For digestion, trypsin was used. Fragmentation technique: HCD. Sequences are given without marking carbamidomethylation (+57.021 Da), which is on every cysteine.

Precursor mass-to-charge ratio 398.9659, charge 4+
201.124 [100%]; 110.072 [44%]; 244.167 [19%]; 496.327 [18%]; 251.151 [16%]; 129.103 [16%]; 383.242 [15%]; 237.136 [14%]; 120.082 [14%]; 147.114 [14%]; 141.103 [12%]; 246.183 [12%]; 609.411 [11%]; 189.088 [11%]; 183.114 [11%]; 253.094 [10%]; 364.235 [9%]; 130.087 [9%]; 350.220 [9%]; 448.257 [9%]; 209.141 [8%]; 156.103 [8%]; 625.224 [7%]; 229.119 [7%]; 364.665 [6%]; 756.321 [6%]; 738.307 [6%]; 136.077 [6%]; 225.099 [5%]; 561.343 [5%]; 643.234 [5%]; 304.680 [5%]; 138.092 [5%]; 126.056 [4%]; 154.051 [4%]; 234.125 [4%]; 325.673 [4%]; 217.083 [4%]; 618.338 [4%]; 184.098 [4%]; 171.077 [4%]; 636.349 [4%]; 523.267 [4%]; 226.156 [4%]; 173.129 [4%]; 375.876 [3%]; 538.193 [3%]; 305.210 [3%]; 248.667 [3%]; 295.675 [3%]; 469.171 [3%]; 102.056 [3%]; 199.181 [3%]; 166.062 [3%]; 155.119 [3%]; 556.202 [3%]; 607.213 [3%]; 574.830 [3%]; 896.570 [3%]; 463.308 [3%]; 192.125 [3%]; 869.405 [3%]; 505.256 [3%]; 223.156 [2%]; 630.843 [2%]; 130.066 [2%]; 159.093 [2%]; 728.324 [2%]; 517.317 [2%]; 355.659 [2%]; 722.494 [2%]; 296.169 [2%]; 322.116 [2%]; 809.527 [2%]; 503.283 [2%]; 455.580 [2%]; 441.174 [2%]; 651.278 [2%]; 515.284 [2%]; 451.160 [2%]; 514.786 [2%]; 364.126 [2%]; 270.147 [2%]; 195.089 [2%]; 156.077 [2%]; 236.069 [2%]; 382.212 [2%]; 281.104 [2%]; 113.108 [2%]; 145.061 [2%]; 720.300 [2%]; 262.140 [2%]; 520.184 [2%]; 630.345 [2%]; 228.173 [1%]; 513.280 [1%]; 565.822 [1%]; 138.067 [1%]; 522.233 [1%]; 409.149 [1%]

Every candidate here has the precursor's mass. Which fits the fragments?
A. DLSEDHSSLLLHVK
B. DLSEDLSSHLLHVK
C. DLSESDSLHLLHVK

It's A: DLSEDHSSLLLHVK.

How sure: 99%
Fragment ions: 147.114 y1, 246.183 y2, 383.242 y3, 192.125 y3^2+, 496.327 y4, 248.667 y4^2+, 609.411 y5, 305.210 y5^2+, 722.494 y6, 809.527 y7, 896.570 y8, 517.317 y9^2+, 574.830 y10^2+, 455.580 y12^3+, 229.119 b2, 129.103 y1-H2O, 130.087 y1-NH3, 228.173 y2-H2O, 565.822 y10-H2O^2+, 630.345 y11-H2O^2+, 630.843 y11-NH3^2+, 201.124 a2, 189.088 internal SE-CO, 209.141 internal HV-CO, 217.083 internal SE, 223.156 internal LH-CO, 225.099 internal HS, 237.136 internal HV, 251.151 internal LH, 253.094 internal DH, 350.220 internal LHV, 364.235 internal LLH, 463.308 internal LLHV, 469.171 internal SEDH, 102.056 imm(E), 110.072 imm(H)